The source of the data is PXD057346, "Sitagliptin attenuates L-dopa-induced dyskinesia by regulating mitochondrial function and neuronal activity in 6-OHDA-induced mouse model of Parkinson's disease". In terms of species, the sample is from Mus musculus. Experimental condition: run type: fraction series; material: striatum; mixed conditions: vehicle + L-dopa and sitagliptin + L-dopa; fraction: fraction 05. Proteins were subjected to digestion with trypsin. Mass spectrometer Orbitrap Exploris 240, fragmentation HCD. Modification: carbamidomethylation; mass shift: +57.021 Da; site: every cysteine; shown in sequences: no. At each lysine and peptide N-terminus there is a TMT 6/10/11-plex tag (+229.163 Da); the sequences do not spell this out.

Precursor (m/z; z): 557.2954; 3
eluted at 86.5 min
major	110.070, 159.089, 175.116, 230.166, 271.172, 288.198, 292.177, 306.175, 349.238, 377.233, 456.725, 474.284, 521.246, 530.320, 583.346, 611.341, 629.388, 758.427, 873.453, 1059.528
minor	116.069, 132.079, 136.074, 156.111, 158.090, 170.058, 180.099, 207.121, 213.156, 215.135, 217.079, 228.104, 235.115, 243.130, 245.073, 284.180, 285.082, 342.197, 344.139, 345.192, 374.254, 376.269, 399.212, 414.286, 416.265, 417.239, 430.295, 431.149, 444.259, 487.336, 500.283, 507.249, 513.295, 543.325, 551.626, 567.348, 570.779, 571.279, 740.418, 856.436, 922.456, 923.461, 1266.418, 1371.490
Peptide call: FPHWDEVLELR
Confidence: almost certain
Elemental formula: C76[13C]4H117N18[15N]O20 | Calculated monoisotopic mass: 1668.8827 Da | Precursor error: -11.0 ppm | Matched intensity: 81% | Bonds covered: 10 of 10 | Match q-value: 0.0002 | Protein match: RasGAP-activating-like protein 1 (Rasal1, Q9Z268) | Location: 177-187
Fragment assignments: 159.089 W immonium, 377.233 b1, 611.341 b3, 110.070 H immonium, 288.198 y2, 873.453 y7, 474.284 b2, 758.427 y6, 456.725 b5²⁺, 230.166 tag ion, 175.116 y1, 583.346 a3, 1059.528 y8, 349.238 a1, 521.246 b6²⁺, 629.388 y5, 530.320 y4, 306.175 b3²⁺, 271.172 y2-NH3, 245.073 int DE, 235.115 int PH, 417.239 y3, 158.090 y1-NH3, 344.139 int DEV, 207.121 int PH-CO, 740.418 y6-H2O, 243.130 int LE, 431.149 int WDE, 399.212 b4²⁺, 513.295 y4-NH3, 215.135 int LE-CO, 342.197 int EVL, 217.079 int DE-CO, 570.779 b7²⁺, 213.156 int VL